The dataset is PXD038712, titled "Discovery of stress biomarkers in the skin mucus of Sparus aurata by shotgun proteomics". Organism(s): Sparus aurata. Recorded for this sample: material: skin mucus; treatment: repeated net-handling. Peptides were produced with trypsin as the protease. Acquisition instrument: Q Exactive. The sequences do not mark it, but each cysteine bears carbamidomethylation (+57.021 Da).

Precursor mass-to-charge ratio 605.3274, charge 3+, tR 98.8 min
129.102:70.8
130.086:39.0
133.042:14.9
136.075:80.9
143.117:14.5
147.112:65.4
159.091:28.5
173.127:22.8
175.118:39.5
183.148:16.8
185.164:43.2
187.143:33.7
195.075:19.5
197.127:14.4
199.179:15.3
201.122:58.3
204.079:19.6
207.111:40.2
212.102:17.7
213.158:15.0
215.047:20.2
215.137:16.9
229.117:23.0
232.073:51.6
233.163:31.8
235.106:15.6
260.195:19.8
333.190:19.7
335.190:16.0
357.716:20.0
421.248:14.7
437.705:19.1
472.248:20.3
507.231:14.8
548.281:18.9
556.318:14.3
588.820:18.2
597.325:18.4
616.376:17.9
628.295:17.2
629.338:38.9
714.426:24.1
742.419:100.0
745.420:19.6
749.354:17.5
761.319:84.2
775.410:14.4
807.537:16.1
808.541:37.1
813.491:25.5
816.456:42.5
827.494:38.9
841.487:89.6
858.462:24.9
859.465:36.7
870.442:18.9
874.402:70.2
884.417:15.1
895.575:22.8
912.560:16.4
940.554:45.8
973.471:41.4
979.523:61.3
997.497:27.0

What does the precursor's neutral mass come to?
The neutral mass is 1812.960 Da, from (m/z − 1.00728) × 3.

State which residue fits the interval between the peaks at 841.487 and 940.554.
They sit 99.067 apart, and that matches valine (V) (residue mass 99.068).

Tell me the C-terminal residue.
Lysine (K).

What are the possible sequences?
LDRPFLVVICEHSTK - 0.99

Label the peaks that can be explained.
| m/z | ion |
|---|---|
| 129.10 | y1-H2O+ |
| 130.09 | y1-NH3+ |
| 133.04 | imm C(cam) |
| 147.11 | y1+ |
| 201.12 | a2+ |
| 229.12 | b2+ |
| 335.19 | y3+ |
| 421.25 | b7++ |
| 437.71 | y7++ |
| 472.25 | y4+ |
| 629.34 | b5+ |
| 714.43 | a6+ |
| 742.42 | b6+ |
| 761.32 | y6+ |
| 813.49 | a7+ |
| 841.49 | b7+ |
| 874.40 | y7+ |
| 912.56 | a8+ |
| 940.55 | b8+ |
| 973.47 | y8+ |

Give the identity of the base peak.
m/z 742.419 is due to b6+, that is, the first 6 residues (LDRPFL), charge 1+.

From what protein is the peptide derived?
Serpin peptidase inhibitor, clade A (alpha-1 antiproteinase, antitrypsin), member 1 (SERPINA4, A0A671VHN9), residues 412 to 426 (not unique: other genes encoding it, 1).